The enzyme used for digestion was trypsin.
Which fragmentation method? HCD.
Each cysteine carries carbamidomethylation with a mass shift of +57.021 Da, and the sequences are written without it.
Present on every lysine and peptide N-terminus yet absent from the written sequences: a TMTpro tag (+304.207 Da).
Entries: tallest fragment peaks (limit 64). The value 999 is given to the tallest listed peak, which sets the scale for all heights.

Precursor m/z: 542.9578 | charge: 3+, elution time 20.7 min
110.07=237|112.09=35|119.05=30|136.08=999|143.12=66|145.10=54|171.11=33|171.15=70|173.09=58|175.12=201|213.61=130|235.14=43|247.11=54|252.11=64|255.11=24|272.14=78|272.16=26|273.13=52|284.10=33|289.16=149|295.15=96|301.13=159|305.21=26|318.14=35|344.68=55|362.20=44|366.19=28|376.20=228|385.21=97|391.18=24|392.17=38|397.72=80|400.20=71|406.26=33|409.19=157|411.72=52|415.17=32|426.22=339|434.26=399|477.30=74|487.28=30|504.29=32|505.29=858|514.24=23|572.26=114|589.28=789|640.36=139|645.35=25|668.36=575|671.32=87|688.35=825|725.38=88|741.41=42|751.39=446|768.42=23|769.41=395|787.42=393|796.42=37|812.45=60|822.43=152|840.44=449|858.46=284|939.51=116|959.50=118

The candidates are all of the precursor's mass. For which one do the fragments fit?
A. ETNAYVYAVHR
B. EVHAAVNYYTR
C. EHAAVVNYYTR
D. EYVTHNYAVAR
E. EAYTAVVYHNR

Pick E, EAYTAVVYHNR. Matched b and y ions: 3 for A, 4 for B, 3 for C, 2 for D and 17 for E.

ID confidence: near certain
Assignments: 136.08 Imm-Y; 505.29 b(2); 688.35 y(5); 589.28 y(4); 668.36 b(3); 840.44 b(5); 751.39 b(4)-H2O; 434.26 b(1); 769.41 b(4); 787.42 y(6); 426.22 y(3); 858.46 y(7); 110.07 Imm-H; 175.12 y(1); 301.13 int. YH; 409.19 y(3)-NH3; 822.43 b(5)-H2O; 289.16 y(2); 640.36 a(3); 213.61 y(3)++; 959.50 y(8); 939.51 b(6); 572.26 y(4)-NH3; 295.15 y(4)++; 671.32 y(5)-NH3; 272.14 y(2)-NH3; 477.30 a(2); 400.20 int. VYH; 143.12 int. AV-CO; 252.11 int. HN; 812.45 a(5); 173.09 int. TA; 344.68 y(5)++; 145.10 int. TA-CO; 273.13 int. YH-CO; 741.41 a(4); 112.09 Imm-R-NH3; 406.26 a(1); 171.11 int. AV; 415.17 int. YHN; 487.28 b(2)-H2O; 305.21 tag ion; 272.16 int. TAV; 514.24 int. VYHN